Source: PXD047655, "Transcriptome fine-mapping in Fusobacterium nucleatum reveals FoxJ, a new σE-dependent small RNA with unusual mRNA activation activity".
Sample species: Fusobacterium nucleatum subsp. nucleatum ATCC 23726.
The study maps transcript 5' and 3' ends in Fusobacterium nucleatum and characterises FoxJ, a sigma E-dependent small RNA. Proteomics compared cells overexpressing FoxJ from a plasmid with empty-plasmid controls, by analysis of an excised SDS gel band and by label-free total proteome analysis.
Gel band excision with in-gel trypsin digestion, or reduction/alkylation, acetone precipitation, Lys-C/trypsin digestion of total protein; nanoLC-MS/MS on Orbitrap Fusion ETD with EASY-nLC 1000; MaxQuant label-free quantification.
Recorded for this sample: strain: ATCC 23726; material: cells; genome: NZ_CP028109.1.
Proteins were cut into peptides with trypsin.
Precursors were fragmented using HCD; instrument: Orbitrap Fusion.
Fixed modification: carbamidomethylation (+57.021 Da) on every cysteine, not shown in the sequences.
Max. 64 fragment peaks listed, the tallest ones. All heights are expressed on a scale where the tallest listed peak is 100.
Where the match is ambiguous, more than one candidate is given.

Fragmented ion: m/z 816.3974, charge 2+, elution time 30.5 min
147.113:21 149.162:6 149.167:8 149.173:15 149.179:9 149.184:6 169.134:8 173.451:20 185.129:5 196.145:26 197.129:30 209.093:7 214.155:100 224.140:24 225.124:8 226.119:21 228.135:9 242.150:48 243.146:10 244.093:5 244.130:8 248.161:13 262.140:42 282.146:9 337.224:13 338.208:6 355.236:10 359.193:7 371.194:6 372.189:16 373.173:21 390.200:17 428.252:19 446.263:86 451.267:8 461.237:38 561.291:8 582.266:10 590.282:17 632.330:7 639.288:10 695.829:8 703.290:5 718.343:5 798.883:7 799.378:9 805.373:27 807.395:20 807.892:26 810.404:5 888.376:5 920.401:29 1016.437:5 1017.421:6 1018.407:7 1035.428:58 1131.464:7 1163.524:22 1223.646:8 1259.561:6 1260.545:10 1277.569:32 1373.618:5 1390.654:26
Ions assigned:
147.113  y1 +K
262.140  y2 +D
390.200  y3 +Q
461.237  y4 +A
590.282  y5 +E
718.343  y6 +Q
805.373  y7 +S
920.401  y8 +D
1035.428  y9 +D
1163.524  y10 +K
582.266  y10++
1277.569  y11 +N
639.288  y11++
1390.654  y12 +I
695.829  y12++
242.150  b2 +QI
355.236  b3 +I
244.130  y2-H2O
372.189  y3-H2O
373.173  y3-NH3
1017.421  y9-H2O
1018.407  y9-NH3
1259.561  y11-H2O
1260.545  y11-NH3
1373.618  y12-NH3
224.140  b2-H2O
225.124  b2-NH3
337.224  b3-H2O
338.208  b3-NH3
451.267  b4-H2O
810.404  b7-NH3
214.155  a2
807.395  prec-H2O++
807.892  prec-NH3++
228.135  IN internal
243.146  NK internal
244.093  QD internal
Candidates:
  QIINKDDSQEAQDK, confident
Precursor error: +0.2 ppm
Share of listed intensity explained: 67%
Bonds covered: 12 of 13
Protein match: Tetratricopeptide repeat protein (HMPREF0397_0477, D5RB92)
Protein positions: 119-132
Species: Fusobacterium nucleatum